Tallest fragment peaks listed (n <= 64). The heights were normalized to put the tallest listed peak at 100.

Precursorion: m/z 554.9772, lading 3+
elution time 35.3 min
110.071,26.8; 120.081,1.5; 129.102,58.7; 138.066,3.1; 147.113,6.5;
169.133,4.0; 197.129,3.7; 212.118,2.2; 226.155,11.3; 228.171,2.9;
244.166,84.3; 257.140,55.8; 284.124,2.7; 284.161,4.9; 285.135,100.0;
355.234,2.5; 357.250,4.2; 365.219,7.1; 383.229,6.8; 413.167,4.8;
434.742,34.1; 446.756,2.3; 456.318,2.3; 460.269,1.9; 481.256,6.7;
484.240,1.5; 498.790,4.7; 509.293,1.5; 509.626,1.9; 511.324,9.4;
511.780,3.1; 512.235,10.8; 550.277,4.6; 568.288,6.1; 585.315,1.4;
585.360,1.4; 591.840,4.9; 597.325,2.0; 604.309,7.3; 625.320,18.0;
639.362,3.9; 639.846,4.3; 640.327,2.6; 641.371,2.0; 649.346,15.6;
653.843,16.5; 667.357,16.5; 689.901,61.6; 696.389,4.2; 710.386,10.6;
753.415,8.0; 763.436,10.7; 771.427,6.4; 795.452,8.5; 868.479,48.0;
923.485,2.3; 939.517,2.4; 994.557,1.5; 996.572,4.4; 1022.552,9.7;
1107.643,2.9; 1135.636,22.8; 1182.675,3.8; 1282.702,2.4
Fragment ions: 147.11 y1, 244.17 y2, 357.25 y3, 456.32 y4, 585.36 y5, 771.43 y7, 868.48 y8, 434.74 y8^2+, 996.57 y9, 498.79 y9^2+, 1182.68 y11, 591.84 y11^2+, 641.37 y12^2+, 689.90 y13^2+, 460.27 y13^3+, 763.44 y14^2+, 509.29 y14^3+, 285.14 b2, 481.26 b4, 568.29 b5, 667.36 b6, 795.45 b7, 446.76 b8^2+, 604.31 b11^2+, 653.84 b12^2+, 710.39 b13^2+, 129.10 y1-18, 226.16 y2-18, 696.39 y6-18, 753.42 y7-18, 550.28 b5-18, 649.35 b6-18, 257.14 a2, 639.36 a6, 169.13 int(PV-28), 197.13 int(PV), 228.17 int(VK), 284.12 int(PGE), 284.16 int(PVS), 383.23 int(PVSV), 413.17 int(PGEE), 511.32 int(PVSVK), 512.24 int(PGEEV), 625.32 int(PGEEVI), 110.07 immonium H, 120.08 immonium F, 509.63 y14^3+ 13C
Possible identities:
* HFPVSVKPGEEVIPK [99%]
Modified residues: none; Formula: C78H123N19O21; Monoisotopic mass: 1661.9141 Da; Precursor error: -2.6 ppm

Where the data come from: The specimen is from Homo sapiens. Experimental condition: clinical group: histologically normal; time: adult; material: liver; extract: basic reversed-phase peptide fractionation; method: basic reversed-phase fractionation, LTQ Orbitrap Velos; fraction: 24. MS/MS fragmentation: HCD.